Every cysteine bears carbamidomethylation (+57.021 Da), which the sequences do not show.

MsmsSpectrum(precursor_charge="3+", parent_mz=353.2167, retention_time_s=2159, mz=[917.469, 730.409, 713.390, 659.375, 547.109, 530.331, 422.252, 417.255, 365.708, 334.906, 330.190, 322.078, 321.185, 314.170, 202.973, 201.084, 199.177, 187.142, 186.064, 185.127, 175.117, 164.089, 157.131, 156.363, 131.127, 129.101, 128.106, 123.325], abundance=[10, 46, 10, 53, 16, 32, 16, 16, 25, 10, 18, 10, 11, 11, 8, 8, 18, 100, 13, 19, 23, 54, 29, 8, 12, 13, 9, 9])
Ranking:
  TLLAELNKR - 99%
Theoretical neutral mass: 1056.6291 Da
Error: -0.8 ppm
Explained intensity: 69%
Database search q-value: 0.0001
Measured neutral mass: 1056.628 Da
Residues the ladder does not order: T1-L2, N7-K8
Fragment assignments:
187.142 a2
659.375 y5
730.409 y6
530.331 y4
157.131 internal LA-CO
365.708 y6²⁺
175.117 y1
185.127 internal LA
330.190 y5²⁺
422.252 y7²⁺
417.255 y3
314.170 internal LAE
321.185 y5-H2O²⁺
713.390 y6-NH3
201.084 internal AE

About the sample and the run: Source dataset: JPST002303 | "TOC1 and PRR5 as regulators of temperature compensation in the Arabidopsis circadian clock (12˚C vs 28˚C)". Species sampled: Arabidopsis thaliana. Protein cleavage by trypsin. Setup: Orbitrap Exploris 480, HCD.